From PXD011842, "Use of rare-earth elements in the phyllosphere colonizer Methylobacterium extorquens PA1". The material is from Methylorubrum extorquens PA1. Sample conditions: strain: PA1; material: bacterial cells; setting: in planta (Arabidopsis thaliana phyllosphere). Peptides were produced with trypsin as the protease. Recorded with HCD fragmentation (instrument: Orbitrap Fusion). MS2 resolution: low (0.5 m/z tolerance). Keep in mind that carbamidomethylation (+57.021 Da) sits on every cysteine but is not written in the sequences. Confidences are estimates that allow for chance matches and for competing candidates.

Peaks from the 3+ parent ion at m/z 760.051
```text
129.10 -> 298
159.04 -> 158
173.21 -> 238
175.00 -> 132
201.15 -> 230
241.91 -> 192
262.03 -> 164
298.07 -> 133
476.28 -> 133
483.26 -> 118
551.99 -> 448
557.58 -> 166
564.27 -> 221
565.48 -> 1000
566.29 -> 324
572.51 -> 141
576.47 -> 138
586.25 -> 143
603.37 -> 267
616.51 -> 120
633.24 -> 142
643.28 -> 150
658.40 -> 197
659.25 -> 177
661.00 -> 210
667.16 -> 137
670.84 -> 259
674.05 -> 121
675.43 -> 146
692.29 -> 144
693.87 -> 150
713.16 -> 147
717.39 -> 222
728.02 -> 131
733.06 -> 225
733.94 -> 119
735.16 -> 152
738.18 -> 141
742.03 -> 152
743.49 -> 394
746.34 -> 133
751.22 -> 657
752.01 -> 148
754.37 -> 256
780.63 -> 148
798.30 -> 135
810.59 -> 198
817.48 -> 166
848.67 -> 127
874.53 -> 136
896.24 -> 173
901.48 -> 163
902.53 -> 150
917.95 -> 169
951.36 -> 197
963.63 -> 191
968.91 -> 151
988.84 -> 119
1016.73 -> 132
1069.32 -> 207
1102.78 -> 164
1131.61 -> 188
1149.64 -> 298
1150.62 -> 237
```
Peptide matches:
#1 AARPAFYADADYRPLPAEGAR	good
PTMs: none
Calculated monoisotopic mass: 2277.1291 Da
Intensity explained: 28%
Bonds covered: 7 of 20
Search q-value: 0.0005
Observed mass: 2277.131 Da
Residues whose order the peaks leave open: A1-R3, P4-Y7, A10-D11, Y12-R13, P14-E18, G19-R21
Annotation: {"565.48": "y10^2+", "658.40": "y12^2+", "661.00": "y18^3+", "735.16": "b13^2+", "751.22": "y14^2+", "754.37": "p-H2O^3+", "810.59": "y8", "848.67": "b8", "963.63": "b9", "988.84": "b18^2+", "1149.64": "b11", "1150.62": "b11 M+1"}